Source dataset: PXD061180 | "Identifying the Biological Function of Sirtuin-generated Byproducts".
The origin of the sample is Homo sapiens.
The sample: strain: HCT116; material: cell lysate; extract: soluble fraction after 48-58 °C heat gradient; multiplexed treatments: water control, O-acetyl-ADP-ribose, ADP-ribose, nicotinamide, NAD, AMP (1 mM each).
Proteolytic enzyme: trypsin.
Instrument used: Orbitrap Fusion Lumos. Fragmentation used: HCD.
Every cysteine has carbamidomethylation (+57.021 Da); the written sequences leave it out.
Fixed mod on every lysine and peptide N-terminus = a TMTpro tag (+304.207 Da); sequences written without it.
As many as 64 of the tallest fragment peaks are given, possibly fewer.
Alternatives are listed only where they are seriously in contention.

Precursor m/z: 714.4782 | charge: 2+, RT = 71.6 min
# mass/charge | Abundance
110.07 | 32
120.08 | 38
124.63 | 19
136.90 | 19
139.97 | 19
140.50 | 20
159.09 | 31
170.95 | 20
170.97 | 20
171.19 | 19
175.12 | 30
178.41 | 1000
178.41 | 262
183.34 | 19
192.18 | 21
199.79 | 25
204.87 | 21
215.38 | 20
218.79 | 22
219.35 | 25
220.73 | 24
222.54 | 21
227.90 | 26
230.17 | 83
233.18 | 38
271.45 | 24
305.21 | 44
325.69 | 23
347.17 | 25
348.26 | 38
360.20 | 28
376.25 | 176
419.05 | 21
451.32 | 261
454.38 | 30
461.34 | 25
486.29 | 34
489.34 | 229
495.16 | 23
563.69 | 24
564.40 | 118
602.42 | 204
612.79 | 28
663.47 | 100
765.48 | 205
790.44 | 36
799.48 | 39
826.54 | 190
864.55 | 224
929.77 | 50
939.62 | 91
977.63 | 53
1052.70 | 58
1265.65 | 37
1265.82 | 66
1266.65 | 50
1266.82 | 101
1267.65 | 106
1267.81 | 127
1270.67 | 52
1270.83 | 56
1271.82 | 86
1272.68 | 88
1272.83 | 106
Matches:
1) AIIYVIK (prob. 99%)
Mods: only the fixed ones
Elemental formula: C57[13C]14H120N10[15N]4O15
Calculated mass: 1426.9409 Da
Mass error: +0.7 ppm
Share of listed intensity explained: 39%
Cleavages seen: 6 of 6
Peptide ends: one end was not made by the enzyme
Ion assignments: 451.32 [y1], 489.34 [b2], 864.55 [b5], 765.48 [b4], 602.42 [b3], 826.54 [y4], 376.25 [b1], 564.40 [y2], 663.47 [y3], 939.62 [y5], 1052.70 [y6], 977.63 [b6], 305.21 [whole tag], 348.26 [a1], 461.34 [a2]